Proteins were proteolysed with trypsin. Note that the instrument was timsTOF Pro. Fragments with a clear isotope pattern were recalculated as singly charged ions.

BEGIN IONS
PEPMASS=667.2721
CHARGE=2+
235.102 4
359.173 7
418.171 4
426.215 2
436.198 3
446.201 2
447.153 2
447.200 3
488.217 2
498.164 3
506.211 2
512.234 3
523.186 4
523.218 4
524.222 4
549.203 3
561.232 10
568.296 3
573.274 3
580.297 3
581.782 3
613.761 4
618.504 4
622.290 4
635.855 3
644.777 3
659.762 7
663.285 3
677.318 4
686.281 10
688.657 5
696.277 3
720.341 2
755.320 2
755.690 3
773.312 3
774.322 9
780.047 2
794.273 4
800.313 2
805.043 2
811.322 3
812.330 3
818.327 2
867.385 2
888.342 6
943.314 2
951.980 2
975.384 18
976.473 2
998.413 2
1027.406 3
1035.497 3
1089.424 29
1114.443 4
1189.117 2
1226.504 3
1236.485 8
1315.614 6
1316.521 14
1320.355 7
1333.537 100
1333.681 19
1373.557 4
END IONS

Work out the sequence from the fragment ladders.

A precursor at m/z 667.2721 with charge 2+ means a neutral mass of 1332.530 Da.

y ladder (C-terminus first), start = water + proton (19.018):
y? 523.218: +504.200 = residues not identified by this step
y? 686.281: +163.063 = Y
y? 773.312: +87.031 = S
y? 888.342: +115.030 = D
y? 975.384: +87.042 = S
y? 1089.424: +114.040 = N
y? 1236.485: +147.061 = F
Delta mass, final y ion to intact peptide (MH+): 97.05 = P

b series, reading in from the N-terminus, initial value a proton (1.007):
b? 359.173: +358.166 = residues not identified by this step
b? 446.201: +87.028 = S
b? 561.232: +115.031 = D
b? 811.322: +250.090 = a gap that could be S + Y
b? 1027.406: +216.084 = a gap that could be D + T, or E + S
Going from the last b ion to the whole peptide (MH+ minus water): 288.12 = a gap that could be C(+57.02) + K

Reading, N- to C-terminus: PFNSDSY[216.084][288.12] (unresolved stretches are given as masses).

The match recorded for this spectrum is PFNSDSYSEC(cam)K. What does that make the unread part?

216.084: SE, 216.075 by calculation
288.12: C(cam)K, 288.126 by calculation
Total: 1332.529 Da calculated, 1332.530 Da from the precursor.

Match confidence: 99%
Peak assignments: 359.173 = b3; 418.171 = y3-H2O; 446.201 = b4; 523.218 = y4; 561.232 = b5; 686.281 = y5; 773.312 = y6; 811.322 = b7; 888.342 = y7; 975.384 = y8; 1027.406 = b9; 1089.424 = y9; 1236.485 = y10; 1333.537 = precursor